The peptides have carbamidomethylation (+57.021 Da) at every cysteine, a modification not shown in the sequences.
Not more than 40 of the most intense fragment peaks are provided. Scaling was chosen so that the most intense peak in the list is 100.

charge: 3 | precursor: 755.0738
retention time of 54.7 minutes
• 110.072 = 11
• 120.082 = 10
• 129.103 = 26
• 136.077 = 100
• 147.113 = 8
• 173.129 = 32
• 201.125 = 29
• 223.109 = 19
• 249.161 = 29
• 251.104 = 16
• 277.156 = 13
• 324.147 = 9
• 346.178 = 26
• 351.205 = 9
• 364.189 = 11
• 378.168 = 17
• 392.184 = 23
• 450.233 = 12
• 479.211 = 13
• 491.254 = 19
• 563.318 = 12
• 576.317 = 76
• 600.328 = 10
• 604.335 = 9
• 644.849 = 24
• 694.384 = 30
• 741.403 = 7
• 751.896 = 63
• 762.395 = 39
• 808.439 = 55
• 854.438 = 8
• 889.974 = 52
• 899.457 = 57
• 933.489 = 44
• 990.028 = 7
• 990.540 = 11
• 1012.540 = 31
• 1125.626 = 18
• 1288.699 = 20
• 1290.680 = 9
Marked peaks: 147.113 = y1, 351.205 = y3, 576.317 = y5, 762.395 = y6, 899.457 = y7, 450.233 = y7++, 1012.540 = y8, 1125.626 = y9, 563.318 = y9++, 1288.699 = y10, 644.849 = y10++, 694.384 = y11++, 751.896 = y12++, 808.439 = y13++, 889.974 = y14++, 933.489 = y15++, 990.028 = y16++, 277.156 = y2-NH3, 129.103 = a1, 173.129 = int LS-CO, 201.125 = int LS, 223.109 = int SY-CO, 251.104 = int SY, 324.147 = int HW, 346.178 = int LSY-H2O, 364.189 = int LSY, 378.168 = int DVY, 392.184 = int YLD, 491.254 = int YLDV, 110.072 = H immonium, 120.082 = F immonium, 136.077 = Y immonium
Proposed peptide: (+43.01)-LKLSYLDVYLIHWPQGFK
How sure: probable
Formula: C111H163N25O26 | Calculated monoisotopic mass: 2262.2201 Da | Measured neutral mass: 2262.200 Da

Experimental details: Organism(s): Homo sapiens. Fragmented by HCD.